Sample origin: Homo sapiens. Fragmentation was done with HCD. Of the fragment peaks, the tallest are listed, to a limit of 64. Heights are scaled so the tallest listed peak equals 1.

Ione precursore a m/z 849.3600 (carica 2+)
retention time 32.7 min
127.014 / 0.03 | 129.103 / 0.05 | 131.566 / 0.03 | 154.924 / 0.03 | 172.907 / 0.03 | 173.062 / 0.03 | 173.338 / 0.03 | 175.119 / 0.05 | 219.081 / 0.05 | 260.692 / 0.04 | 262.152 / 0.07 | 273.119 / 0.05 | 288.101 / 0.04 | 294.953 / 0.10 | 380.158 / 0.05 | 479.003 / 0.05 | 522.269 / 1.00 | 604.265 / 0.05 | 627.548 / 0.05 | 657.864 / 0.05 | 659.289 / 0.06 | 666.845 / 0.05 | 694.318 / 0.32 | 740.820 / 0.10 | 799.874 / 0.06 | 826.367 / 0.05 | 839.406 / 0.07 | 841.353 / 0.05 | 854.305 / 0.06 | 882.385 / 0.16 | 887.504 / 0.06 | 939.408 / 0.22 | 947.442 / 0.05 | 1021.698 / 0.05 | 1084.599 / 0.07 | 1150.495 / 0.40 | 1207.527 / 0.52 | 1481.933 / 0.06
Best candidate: MSSGQGPNGGMGDPYSR (0.99)
Calculated mass: 1696.6934 Da; Precursor mass error: +7.1 ppm; Explained intensity: 70%; Backbone bonds with an ion: 9 of 16; From protein: AT-rich interactive domain-containing protein 1A (ARID1A, O14497); Location: 1246-1262; Protein's organism: Homo sapiens; Order taken from the database: M1-S2, S3-Q5, P7-N8, G10-M11, G12-D13, P14-Y15
Peaks accounted for: 175.119 (y1), 262.152 (y2), 522.269 (y4), 694.318 (y6), 882.385 (y8), 939.408 (y9), 1150.495 (y11), 1207.527 (y12), 604.265 (y12^2), 219.081 (b2), 659.289 (y13-H2O^2), 288.101 (b3-H2O), 273.119 (internal-SGQ)